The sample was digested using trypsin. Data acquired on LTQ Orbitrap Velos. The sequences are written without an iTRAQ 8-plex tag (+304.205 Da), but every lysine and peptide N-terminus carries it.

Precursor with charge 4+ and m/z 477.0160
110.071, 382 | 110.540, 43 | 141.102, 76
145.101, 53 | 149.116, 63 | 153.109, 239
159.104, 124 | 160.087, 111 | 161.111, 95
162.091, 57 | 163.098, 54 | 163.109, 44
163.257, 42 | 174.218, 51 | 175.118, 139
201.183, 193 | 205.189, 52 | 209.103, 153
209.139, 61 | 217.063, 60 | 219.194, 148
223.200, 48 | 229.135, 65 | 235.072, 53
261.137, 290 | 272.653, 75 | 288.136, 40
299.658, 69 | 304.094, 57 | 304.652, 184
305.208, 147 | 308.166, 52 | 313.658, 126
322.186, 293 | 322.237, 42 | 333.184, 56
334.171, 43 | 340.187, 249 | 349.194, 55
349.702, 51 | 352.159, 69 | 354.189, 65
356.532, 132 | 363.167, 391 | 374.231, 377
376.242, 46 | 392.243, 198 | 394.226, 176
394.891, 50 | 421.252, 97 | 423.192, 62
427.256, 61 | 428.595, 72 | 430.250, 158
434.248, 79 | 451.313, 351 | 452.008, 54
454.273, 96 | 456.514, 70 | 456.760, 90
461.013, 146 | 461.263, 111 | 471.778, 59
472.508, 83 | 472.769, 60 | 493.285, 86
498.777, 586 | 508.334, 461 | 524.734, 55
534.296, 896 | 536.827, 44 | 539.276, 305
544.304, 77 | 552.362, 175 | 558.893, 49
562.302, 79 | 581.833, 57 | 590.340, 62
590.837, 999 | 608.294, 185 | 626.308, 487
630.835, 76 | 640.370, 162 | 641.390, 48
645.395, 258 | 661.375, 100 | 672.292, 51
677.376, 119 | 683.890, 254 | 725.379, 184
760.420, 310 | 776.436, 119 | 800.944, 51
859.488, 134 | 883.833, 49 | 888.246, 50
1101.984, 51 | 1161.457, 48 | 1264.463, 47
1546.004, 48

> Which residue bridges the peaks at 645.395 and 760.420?
Difference 115.025, in line with aspartate (D) (residue mass 115.027).

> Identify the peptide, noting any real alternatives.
{"SM[Oxidation]SVIAHVDHGK": "99%"}

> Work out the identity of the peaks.
451.313 [y1 +K] | 508.334 [y2 +G] | 645.395 [y3 +H] | 760.420 [y4 +D] | 859.488 [y5 +V] | 430.250 [y5++] | 498.777 [y6++ +H] | 534.296 [y7++ +A] | 356.532 [y7+++] | 590.837 [y8++ +I] | 394.226 [y8+++] | 640.370 [y9++ +V] | 683.890 [y10++ +S] | 392.243 [b1 +S] | 539.276 [b2 +M[Oxidation]] | 626.308 [b3 +S] | 725.379 [b4 +V] | 630.835 [b9++] | 581.833 [y8-H2O++] | 608.294 [b3-H2O] | 661.375 [b4-CH4SO] | 461.013 [precursor-CH4SO++++] | 472.508 [precursor-H2O++++] | 209.103 [int(AH)] | 217.063 [int(M[Oxidation]S-H2O)] | 235.072 [int(M[Oxidation]S)] | 322.186 [int(IAH)] | 352.159 [int(HVD)] | 421.252 [int(VIAH)] | 110.071 [immonium H] | 305.208 [whole tag] | 461.263 [precursor-CH4SO++++ isotope]

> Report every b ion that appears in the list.
b1, b2, b3, b4 and b9.

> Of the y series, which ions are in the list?
y1, y2, y3, y4, y5, y6, y7, y8, y9 and y10.